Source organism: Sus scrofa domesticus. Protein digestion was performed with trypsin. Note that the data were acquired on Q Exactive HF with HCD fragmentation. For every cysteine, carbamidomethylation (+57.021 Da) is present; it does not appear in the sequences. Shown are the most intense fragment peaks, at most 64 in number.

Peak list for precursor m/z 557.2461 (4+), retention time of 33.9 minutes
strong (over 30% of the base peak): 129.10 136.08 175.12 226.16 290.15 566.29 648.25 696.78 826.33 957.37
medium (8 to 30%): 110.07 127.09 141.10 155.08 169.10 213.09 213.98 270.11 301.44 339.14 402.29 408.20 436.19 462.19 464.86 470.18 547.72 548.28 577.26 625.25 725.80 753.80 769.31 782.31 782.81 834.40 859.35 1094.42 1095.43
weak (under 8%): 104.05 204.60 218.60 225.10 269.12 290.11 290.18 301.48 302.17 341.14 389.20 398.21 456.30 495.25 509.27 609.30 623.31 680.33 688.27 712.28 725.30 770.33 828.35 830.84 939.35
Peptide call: APKPDGPGGGPGGSHMGGSYGDDR
Probability correct: 0.99
Modifications: none
Elemental formula: C91H136N30O34S
Monoisotopic mass: 2224.9556 Da
Precursor error: -0.1 ppm
Explained intensity: 83%
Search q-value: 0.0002
Observed mass: 2224.955 Da
Marked peaks:
104.05,imm. M
110.07,imm. H
127.09,internal-GP-CO
136.08,imm. Y
141.10,a2
155.08,internal-GP
169.10,b2
175.12,y1
213.09,internal-PD
225.10,internal-SH
226.16,internal-PK
269.12,internal-GPGG
270.11,internal-PDG
290.15,y2
339.14,internal-GGSH
389.20,b9(2+)
436.19,internal-PGGSH
462.19,y4
464.86,y14(3+)
470.18,y9-H2O(2+)
495.25,internal-PKPDG
509.27,b5
547.72,y10(2+)
548.28,b6-H2O
566.29,b6
625.25,y5
648.25,y13(2+)
688.27,y14-NH3(2+)
696.78,y14(2+)
712.28,y6
725.30,y15(2+)
725.80,y15(2+) isotope
753.80,y16(2+)
769.31,y7
782.31,y17(2+)
782.81,y17(2+) isotope
826.33,y8
830.84,y18(2+)
834.40,b10
859.35,y19(2+)
939.35,y9-H2O
957.37,y9
1094.42,y10
1095.43,y10 isotope